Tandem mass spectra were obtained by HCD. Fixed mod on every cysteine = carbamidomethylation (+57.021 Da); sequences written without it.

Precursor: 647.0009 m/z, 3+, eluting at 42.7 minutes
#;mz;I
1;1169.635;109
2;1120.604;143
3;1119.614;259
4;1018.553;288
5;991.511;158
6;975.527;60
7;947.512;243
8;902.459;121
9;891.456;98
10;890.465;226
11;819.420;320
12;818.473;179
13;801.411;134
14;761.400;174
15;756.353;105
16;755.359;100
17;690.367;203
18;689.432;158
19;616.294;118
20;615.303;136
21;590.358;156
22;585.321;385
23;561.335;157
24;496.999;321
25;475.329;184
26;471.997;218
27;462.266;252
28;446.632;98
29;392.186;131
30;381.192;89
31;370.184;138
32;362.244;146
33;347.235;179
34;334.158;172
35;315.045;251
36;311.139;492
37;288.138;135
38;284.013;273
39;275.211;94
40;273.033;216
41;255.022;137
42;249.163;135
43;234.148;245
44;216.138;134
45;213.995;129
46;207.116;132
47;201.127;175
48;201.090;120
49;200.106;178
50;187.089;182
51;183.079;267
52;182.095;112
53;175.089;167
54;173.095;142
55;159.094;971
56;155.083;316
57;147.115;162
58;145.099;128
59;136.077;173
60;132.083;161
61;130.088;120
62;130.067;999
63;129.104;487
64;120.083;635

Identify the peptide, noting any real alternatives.
KKAEASFWTAEEVDLSK
ID confidence: 99%

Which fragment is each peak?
{"y_1": 147.115, "y_2": 234.148, "y_3": 347.235, "y_4": 462.266, "y_5": 561.335, "y_7": 819.420, "y_8": 890.465, "y_9": 991.511, "b_2 2+": 129.104, "b_10": 1120.604, "y_1-NH3": 130.088, "y_2-H2O": 216.138, "y_7-H2O": 801.411, "Imm-F": 120.083, "Imm-W": 159.094}